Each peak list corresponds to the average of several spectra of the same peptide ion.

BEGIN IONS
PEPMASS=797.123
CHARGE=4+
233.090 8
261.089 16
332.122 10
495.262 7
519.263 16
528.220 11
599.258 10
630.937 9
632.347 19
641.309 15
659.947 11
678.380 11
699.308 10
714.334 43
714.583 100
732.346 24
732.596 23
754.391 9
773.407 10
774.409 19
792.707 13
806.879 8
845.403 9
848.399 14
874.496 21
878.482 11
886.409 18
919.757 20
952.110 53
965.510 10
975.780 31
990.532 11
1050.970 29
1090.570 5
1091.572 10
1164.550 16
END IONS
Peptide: EMAPTDDVILGEESHNVHDMSFVIC[+57.0215]IAR
Estimated probability: 90%
Alternatives: nothing close
PTMs: carbamidomethylation on C25 | Molecular formula: C135H213N37O46S3 | Monoisotopic mass: 3184.4628 Da | Share of listed intensity explained: 59%
Assignments: a2 at 233.090, b2 at 261.089, b3 at 332.122, y4 at 519.263, int. PTDDV at 528.220, y5 at 632.347, int. PTDDVI at 641.309, y25++++ at 714.334, y25++++ 13C at 714.583, y7 at 878.482, y24+++ at 919.757, y25+++ at 952.110, y8 at 965.510, y26+++ at 975.780, y18++ at 1050.970

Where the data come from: organism=Zea mays. Fragmentation used: CID.